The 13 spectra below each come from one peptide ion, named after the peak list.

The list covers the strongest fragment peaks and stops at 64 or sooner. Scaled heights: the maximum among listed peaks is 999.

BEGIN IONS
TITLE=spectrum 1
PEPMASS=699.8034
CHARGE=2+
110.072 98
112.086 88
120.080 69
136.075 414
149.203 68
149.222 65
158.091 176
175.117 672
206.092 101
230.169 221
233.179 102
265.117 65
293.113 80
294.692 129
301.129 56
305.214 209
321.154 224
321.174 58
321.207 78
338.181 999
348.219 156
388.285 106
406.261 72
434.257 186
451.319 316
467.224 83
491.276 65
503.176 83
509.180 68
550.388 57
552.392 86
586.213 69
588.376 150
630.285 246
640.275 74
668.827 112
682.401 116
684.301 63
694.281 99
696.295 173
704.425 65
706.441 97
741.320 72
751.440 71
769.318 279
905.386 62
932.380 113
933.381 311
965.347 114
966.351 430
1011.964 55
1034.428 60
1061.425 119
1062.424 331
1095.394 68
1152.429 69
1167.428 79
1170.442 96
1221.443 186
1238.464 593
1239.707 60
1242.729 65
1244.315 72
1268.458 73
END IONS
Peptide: [+304.2071]-EGC[+45.9877]EYEYR
How sure: fairly high
Source protein: Titin (Ttn, A2ASS6)
Assignments: y2 338.181; y1 175.117; Imm-Y 136.075; b4 769.318; y4 630.285; y2-NH3 321.154; tag ion 305.214; b1 434.257; y1-NH3 158.091; b6 1061.425; y7 965.347; b5 932.380; Imm-R-NH3 112.086; y3 467.224; b3 640.275; y5-H2O 741.320; a1 406.261; b2 491.276

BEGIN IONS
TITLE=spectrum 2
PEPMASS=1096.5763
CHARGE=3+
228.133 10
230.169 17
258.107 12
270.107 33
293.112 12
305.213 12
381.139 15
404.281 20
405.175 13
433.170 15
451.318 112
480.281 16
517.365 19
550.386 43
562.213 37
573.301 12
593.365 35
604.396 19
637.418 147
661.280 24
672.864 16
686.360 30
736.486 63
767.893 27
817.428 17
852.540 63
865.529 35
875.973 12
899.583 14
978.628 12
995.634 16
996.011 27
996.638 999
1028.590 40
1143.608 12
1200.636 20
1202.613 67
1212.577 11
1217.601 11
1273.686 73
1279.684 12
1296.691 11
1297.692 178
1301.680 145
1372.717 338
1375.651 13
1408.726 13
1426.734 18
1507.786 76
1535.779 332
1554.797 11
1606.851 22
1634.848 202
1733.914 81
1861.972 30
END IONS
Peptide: [+304.2071]-K[+304.2071]DGSC[+45.9877]GVAYVVQEPGDYEVSVK[+304.2071]
How sure: fairly high
Source protein: Filamin-A (Flna, Q8BTM8)
Assignments: b8 1372.717; b9 1535.779; b10 1634.848; y9 1297.692; y3 637.418; b7 1301.680; y1 451.318; b11 1733.914; a9 1507.786; a7 1273.686; b6 1202.613; y4 736.486; b2 852.540; y2 550.386; y6 1028.590; PGDYE internal 562.213; y5 865.529; PGD internal 270.107; b12 1861.972; b13++ 996.011; PGDYEV internal 661.280; a10 1606.851; y8 1200.636; y10 1426.734; PGDY internal 433.170; y10-H2O 1408.726; QE internal 258.107; tag ion 305.213; y7 1143.608; b5++ 573.301; YE internal 293.112; y9-H2O 1279.684; y11 1554.797; VQ internal 228.133

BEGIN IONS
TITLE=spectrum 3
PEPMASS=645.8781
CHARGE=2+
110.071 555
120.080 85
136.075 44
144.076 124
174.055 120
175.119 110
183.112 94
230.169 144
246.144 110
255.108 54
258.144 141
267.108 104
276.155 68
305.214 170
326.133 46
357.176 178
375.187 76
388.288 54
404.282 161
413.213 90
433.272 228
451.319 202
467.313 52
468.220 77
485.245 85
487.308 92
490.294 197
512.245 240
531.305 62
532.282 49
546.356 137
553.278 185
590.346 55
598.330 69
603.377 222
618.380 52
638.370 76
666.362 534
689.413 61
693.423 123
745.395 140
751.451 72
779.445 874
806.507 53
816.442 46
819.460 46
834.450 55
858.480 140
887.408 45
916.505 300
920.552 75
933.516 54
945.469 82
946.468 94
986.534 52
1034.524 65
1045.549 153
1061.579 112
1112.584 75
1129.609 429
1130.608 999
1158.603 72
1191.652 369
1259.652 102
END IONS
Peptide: (tmtpro)-AGLFIYFR
How sure: fairly high
Chemical formula: C58[13C]7H96N12[15N]2O13
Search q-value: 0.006
Assignments: b2 433.272; tag ion 305.214; y5 745.395; y6 858.480; b3 546.356; b4 693.423; y1 175.119; Imm-F 120.080; y3 485.245; y3-NH3 468.220; y4 598.330; b5 806.507; Imm-Y 136.075

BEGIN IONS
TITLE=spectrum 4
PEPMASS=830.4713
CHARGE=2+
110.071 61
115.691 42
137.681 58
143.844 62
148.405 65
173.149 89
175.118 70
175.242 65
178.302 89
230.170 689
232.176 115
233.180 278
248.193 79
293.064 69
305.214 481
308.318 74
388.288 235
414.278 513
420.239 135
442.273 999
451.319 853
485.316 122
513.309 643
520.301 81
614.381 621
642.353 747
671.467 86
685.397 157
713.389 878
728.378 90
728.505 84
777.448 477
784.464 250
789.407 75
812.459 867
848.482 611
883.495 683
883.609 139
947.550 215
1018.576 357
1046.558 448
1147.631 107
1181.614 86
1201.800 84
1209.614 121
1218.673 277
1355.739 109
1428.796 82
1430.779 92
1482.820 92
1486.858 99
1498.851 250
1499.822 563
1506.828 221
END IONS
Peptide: (tmtpro)-HAEAVAYYK(tmtpro)
How sure: high
Chemical formula: C65[13C]14H120N14[15N]4O20
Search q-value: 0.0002
Source protein: Small glutamine-rich tetratricopeptide repeat-containing protein alpha (Sgta, Q8BJU0)
Assignments: b1 442.273; b4 713.389; b5 812.459; y1 451.319; b3 642.353; b6 883.495; b2 513.309; y2 614.381; y4 848.482; a1 414.278; tag ion 305.214; y3 777.448; b7 1046.558; y8 1218.673; a5 784.464; y5 947.550; a4 685.397; a2 485.316; b8 1209.614; y7 1147.631; Imm-H 110.071

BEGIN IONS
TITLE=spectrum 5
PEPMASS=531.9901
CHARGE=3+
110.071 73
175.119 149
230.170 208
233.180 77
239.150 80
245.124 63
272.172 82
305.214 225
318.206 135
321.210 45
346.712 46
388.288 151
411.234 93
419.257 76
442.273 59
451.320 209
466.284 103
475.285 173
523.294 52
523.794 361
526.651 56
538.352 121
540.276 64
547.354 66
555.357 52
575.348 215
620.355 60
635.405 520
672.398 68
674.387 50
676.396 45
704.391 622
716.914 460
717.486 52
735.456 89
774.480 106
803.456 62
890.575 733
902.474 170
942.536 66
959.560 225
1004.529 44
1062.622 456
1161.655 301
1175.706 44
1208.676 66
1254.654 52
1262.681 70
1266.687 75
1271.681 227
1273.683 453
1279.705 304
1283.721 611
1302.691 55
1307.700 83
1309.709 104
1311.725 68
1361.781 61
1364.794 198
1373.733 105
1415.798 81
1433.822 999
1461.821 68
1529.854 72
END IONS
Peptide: (tmtpro)-NGVEVRPSK(tmtpro)
How sure: high
Chemical formula: C57[13C]14H122N16[15N]4O20
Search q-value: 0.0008
Source protein: Myosin-binding protein C, fast-type (Mybpc2, Q5XKE0)
Assignments: y5 890.575; b4 704.391; y3 635.405; tag ion 305.214; b6 959.560; b3 575.348; y1 451.320; y3++ 318.206; y2 538.352; y4-NH3 774.480; b1 419.257; b6-NH3 942.536; a3 547.354; b5 803.456; a4 676.396; y8 1175.706

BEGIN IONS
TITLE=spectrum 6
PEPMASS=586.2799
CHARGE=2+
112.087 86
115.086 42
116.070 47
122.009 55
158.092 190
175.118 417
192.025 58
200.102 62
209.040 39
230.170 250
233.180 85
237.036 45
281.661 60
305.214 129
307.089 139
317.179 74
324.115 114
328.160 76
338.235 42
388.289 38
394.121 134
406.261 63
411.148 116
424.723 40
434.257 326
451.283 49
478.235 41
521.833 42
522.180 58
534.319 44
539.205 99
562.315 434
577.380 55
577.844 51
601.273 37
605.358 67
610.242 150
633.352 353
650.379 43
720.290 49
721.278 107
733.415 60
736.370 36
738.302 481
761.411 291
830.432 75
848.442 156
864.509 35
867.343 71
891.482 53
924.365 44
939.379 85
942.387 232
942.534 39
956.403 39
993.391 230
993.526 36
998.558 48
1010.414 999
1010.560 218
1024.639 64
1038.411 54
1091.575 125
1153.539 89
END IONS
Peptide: [+304.2071]-EQAQSC[+45.9877]R
How sure: fairly high
Source protein: Spectrin alpha chain, non-erythrocytic 1 (Sptan1, P16546)
Assignments: y6 738.302; b2 562.315; y1 175.118; b3 633.352; b1 434.257; b4 761.411; y1-NH3 158.092; b5 848.442; y5 610.242; y2-NH3 307.089; y3-NH3 394.121; tag ion 305.214; y3 411.148; y2 324.115; y6-NH3 721.278; y4 539.205; Imm-R-NH3 112.087; QAQ internal 328.160; b5-H2O 830.432; a3 605.358; a1 406.261; QA internal 200.102; a4 733.415; y4-NH3 522.180; y6-H2O 720.290; SC[+45.9877] internal 237.036; a2 534.319; SC[+45.9877]-CO internal 209.040

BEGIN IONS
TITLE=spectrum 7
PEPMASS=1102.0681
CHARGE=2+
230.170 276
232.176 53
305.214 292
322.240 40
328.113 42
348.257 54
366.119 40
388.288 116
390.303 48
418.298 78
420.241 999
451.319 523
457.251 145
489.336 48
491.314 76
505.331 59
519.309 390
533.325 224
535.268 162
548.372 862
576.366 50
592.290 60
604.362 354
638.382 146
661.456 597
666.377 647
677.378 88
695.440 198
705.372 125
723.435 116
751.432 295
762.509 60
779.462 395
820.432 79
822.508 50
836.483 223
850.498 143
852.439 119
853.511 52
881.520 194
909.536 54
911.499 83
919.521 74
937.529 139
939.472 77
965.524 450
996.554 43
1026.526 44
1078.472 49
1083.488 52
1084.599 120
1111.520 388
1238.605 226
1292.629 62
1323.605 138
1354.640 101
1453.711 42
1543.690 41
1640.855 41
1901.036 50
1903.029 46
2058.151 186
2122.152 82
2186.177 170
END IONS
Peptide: [+304.2071]-DLAFVDPDDC[+45.9877]TPLK[+304.2071]
How sure: fairly high
Assignments: b1 420.241; y3 661.456; y1 451.319; b6 965.524; b3 604.362; b4 751.432; tag ion 305.214; y8 1238.605; b2 533.325; b5 850.498; a6 937.529; a4 723.435; y5 911.499; b9 1292.629; y4 762.509; a2 505.331; a3 576.366; a5 822.508; y6 1026.526; DPD internal 328.113

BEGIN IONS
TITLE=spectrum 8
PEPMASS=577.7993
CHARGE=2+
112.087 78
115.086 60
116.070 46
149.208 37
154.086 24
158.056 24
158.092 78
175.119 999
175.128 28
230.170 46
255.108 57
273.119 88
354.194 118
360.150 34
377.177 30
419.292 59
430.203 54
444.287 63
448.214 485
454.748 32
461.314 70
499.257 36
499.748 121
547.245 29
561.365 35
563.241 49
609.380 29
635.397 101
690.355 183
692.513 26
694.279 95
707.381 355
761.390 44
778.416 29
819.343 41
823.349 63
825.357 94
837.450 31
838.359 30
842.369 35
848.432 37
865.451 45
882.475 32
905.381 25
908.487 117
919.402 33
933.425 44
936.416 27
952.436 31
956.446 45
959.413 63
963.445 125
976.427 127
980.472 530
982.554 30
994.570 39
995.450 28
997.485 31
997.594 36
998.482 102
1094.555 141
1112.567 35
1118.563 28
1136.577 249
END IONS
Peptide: (tmtpro)-RMDASDR
How sure: high
Chemical formula: C39[13C]7H80N14[15N]2O16S
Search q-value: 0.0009
Source protein: Aldehyde dehydrogenase, mitochondrial (Aldh2, P47738)
Assignments: y1 175.119; b6 980.472; y4 448.214; b3 707.381; b3-NH3 690.355; b6-NH3 963.445; y6 694.279; y2-NH3 273.119; y1-NH3 158.092; Imm-R-NH3 112.087; b1 461.314; y4-H2O 430.203; y5 563.241; b5 865.451; b4-NH3 761.390; y3-NH3 360.150; a5 837.450; y3 377.177; b4 778.416

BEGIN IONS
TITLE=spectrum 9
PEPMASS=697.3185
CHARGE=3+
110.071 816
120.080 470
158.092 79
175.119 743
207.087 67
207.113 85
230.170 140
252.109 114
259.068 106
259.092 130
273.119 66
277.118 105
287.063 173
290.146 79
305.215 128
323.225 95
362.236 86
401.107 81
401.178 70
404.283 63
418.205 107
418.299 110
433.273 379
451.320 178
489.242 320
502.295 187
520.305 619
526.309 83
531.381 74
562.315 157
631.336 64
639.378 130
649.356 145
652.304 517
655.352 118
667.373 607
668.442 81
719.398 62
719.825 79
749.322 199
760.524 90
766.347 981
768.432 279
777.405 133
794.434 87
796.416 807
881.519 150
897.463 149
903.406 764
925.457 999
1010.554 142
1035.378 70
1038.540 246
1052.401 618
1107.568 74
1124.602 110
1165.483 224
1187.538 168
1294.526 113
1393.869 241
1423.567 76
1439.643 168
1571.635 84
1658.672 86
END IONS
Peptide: [+304.2071]-GASFEELC[+45.9877]HNYAQDR
How sure: fairly high
Source protein: Unconventional myosin-XVIIIa (Myo18a, Q9JMH9)
Assignments: b6 925.457; y6 766.347; Imm-H 110.071; b5 796.416; y7 903.406; y1 175.119; b3 520.305; y8 1052.401; b4 667.373; y5 652.304; Imm-F 120.080; b2 433.273; y4 489.242; b7 1038.540; y9 1165.483; y6-NH3 749.322; b3-H2O 502.295; C[+45.9877]H internal 287.063; b8 1187.538; a6 897.463; b4-H2O 649.356; a7 1010.554; EE internal 259.092; a4 639.378; tag ion 305.215; HN internal 252.109; y10 1294.526; y3 418.205; C[+45.9877]H-CO internal 259.068; FE internal 277.118; b1 362.236; C[+45.9877]HN internal 401.107; y2 290.146; b10++ 719.825; y1-NH3 158.092; y11 1423.567; y8-NH3 1035.378; y3-NH3 401.178; y2-NH3 273.119

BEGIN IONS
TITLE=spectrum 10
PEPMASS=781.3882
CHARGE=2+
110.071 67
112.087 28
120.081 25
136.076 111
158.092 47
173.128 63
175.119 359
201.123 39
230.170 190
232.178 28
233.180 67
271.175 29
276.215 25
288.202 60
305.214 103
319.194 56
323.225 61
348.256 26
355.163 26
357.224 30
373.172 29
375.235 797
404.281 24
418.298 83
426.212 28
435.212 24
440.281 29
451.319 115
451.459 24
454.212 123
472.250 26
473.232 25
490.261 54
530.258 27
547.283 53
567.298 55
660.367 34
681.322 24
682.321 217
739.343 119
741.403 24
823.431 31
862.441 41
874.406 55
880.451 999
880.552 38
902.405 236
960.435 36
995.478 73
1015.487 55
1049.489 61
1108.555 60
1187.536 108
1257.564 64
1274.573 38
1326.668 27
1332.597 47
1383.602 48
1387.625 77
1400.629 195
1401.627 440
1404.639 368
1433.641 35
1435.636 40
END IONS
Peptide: [+304.2071]-C[+45.9877]LDGYIGDSIR
How sure: fairly high
Source protein: Laminin subunit alpha-4 (Lama4, P97927)
Assignments: y8 880.451; y3 375.235; y1 175.119; b5 902.405; b3 682.321; b1 454.212; b4 739.343; Imm-Y 136.076; b8 1187.536; tag ion 305.214; y9 995.478; SI-CO internal 173.128; y2 288.202; y10 1108.555; b2 567.298; b6 1015.487; a5 874.406; y4 490.261; y5 547.283; y1-NH3 158.092; y8-H2O 862.441; SI internal 201.123; b9 1274.573; y6 660.367; y7 823.431; y3-H2O 357.224; IGDS internal 373.172; y2-NH3 271.175; a1 426.212; Imm-R-NH3 112.087; y5-NH3 530.258; y4-H2O 472.250; y4-NH3 473.232

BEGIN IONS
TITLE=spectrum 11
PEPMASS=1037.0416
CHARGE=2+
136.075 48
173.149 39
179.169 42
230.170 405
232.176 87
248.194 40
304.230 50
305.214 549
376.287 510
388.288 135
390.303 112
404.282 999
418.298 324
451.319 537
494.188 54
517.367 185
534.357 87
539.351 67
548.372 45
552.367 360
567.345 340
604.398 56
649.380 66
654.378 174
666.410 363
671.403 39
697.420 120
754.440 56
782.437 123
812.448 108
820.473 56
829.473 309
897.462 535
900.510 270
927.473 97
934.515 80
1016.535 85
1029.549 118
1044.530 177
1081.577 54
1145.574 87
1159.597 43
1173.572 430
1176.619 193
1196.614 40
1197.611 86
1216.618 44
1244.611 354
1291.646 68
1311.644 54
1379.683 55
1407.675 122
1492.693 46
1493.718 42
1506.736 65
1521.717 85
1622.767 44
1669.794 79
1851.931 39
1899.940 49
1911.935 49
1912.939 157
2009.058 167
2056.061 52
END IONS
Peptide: (tmtpro)-VYSQDFEAYNTK(tmtpro)
How sure: high
Chemical formula: C82[13C]14H143N17[15N]4O29
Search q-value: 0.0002
Source protein: Apolipoprotein B-100 (Apob, E9Q414)
Assignments: b1 404.282; tag ion 305.214; y1 451.319; b5 897.462; a1 376.287; b7 1173.572; y3 666.410; y2 552.367; b8 1244.611; b2 567.345; y4 829.473; y5 900.510; y7 1176.619; b6 1044.530; b3 654.378; b4 782.437; b9 1407.675; y6 1029.549; y4-NH3 812.448; a7 1145.574; y2-H2O 534.357; b10 1521.717; a6 1016.535; y11 1669.794; y8 1291.646; a2 539.351; y3-NH3 649.380; y10 1506.736; a4 754.440; a9 1379.683; YSQD internal 494.188; Imm-Y 136.075; a8 1216.618; b11 1622.767; y7-NH3 1159.597; a10 1493.718

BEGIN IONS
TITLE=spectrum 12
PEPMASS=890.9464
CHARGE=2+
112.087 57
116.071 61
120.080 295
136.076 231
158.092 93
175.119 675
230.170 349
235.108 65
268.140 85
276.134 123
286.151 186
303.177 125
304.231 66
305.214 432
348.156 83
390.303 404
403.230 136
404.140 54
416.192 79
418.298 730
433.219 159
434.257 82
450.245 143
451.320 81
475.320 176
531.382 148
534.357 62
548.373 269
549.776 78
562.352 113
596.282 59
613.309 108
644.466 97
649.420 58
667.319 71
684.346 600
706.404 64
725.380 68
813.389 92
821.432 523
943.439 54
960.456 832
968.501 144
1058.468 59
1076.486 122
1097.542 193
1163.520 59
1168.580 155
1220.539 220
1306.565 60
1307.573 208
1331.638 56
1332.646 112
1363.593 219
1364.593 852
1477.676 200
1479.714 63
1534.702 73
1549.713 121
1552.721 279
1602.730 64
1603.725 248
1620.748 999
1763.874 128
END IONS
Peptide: (tmtpro)-LGSGSDFEAYFQR
How sure: high
Chemical formula: C74[13C]7H118N18[15N]2O25
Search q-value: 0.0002
Source protein: N-acetylated-alpha-linked acidic dipeptidase 2 (Naalad2, Q9CZR2)
Assignments: y7 960.456; b1 418.298; y1 175.119; y5 684.346; b6 821.432; tag ion 305.214; a1 390.303; Imm-F 120.080; Imm-Y 136.076; y12 1363.593; b8 1097.542; y2-NH3 286.151; b2 475.320; y3-NH3 433.219; b9 1168.580; b7 968.501; y3 450.245; y2 303.177; FQ internal 276.134; b3 562.352; y4 613.309; y1-NH3 158.092; y6 813.389; FEA internal 348.156; y5-NH3 667.319; AY internal 235.108; b5 706.404; a3 534.357; y11 1306.565; y4-NH3 596.282; Imm-R-NH3 112.087; b10 1331.638; y7-NH3 943.439

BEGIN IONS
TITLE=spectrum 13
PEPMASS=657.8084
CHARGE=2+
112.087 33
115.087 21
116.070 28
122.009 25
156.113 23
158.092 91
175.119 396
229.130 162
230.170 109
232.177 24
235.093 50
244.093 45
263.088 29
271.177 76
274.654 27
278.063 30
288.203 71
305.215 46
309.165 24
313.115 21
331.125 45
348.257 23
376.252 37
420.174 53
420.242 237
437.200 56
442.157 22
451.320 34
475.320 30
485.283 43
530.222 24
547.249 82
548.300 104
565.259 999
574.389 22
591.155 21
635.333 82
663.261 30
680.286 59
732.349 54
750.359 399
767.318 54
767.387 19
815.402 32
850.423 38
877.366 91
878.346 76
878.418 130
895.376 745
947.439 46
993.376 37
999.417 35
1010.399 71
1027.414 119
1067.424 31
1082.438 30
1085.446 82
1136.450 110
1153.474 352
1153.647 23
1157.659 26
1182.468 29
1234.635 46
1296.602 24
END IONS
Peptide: [+304.2071]-DQSDQC[+45.9877]LR
How sure: fairly high
Source protein: Methylcrotonoyl-CoA carboxylase subunit alpha, mitochondrial (Mccc1, Q99MR8)
Assignments: y4 565.259; y7 895.376; b4 750.359; y1 175.119; b1 420.242; b5 878.418; b6 1027.414; b2 548.300; y1-NH3 158.092; y7-H2O 877.366; y4-H2O 547.249; b3 635.333; y2-NH3 271.177; y7-NH3 878.346; y2 288.203; y5 680.286; y3 437.200; y6 767.318; b4-H2O 732.349; y3-NH3 420.174; C[+45.9877]L-CO internal 235.093; tag ion 305.215; QSD internal 331.125; DQ internal 244.093; a5 850.423; a6 999.417; Imm-R-NH3 112.087; QC[+45.9877] internal 278.063; y5-NH3 663.261; C[+45.9877]L internal 263.088; QSD-H2O internal 313.115

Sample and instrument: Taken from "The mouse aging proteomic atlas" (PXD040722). The sample is from Mus musculus. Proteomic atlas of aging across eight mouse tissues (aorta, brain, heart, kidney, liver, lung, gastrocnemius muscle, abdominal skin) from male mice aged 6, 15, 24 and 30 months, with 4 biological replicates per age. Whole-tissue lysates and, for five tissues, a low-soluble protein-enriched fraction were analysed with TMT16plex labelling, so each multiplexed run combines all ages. The peptides come from proteins digested with trypsin. Spectra were acquired on Orbitrap Fusion Lumos.